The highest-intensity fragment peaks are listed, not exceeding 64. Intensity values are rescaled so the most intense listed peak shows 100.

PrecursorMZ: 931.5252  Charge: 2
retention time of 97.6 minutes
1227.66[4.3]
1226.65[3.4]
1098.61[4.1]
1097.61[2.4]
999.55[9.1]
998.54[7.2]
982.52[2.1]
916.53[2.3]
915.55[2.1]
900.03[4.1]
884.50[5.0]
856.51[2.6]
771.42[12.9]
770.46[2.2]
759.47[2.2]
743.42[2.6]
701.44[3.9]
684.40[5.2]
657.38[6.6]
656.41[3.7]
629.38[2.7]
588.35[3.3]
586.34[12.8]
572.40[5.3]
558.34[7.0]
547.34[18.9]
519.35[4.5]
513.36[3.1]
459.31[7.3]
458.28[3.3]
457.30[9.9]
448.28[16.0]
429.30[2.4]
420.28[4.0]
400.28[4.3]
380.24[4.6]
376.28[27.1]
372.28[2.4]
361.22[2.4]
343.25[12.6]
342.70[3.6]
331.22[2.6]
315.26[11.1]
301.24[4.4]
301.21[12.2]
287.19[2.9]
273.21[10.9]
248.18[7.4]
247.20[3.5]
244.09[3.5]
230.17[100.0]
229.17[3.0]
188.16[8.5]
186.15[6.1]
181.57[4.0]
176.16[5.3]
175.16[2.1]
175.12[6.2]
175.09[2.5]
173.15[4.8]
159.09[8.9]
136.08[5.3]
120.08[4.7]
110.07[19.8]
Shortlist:
1. (tmt)-LNEANLNVELM(ox)K(tmt): high
Modifications: a TMT 6/10/11-plex tag on the N-terminus, oxidation on M11 and a TMT 6/10/11-plex tag on K12
Formula: C75[13C]8H142N18[15N]2O25S
Precursor error: -1.4 ppm
Share of listed intensity explained: 51%
Bond coverage: 10 of 11
Protein match: N-terminal kinase-like protein (Scyl1, Q9EQC5)
Protein positions: 419-430
Precursor neutral mass: 1861.036 Da
Order not fixed by the main ion series: L10-M11
Identified fragments: 230.17 = cleaved tag; 315.26 = a1; 343.25 = b1; 376.28 = y1; 429.30 = a2; 457.30 = b2; 459.31 = y2-CH4SO; 558.34 = a3; 572.40 = y3-CH4SO; 586.34 = b3; 629.38 = a4; 657.38 = b4; 701.44 = y4-CH4SO; 743.42 = a5; 771.42 = b5; 856.51 = a6; 884.50 = b6; 998.54 = b7; 1097.61 = b8; 1226.65 = b9; 1227.66 = b9 iso1

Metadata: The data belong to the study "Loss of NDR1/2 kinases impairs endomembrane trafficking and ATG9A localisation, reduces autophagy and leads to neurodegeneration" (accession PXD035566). The sample was obtained from Mus musculus. Experimental condition: strain: C57BL/6J background; material: hippocampus; time: postnatal day 20; extract: total proteome (phospho-enrichment flow-through), high-pH reversed-phase fraction; tmt mix: 5 control and 5 Ndr1/2 double knockout hippocampi; fraction: high-pH fraction 4. enzyme=trypsin. Recorded with HCD fragmentation (instrument: Orbitrap Eclipse).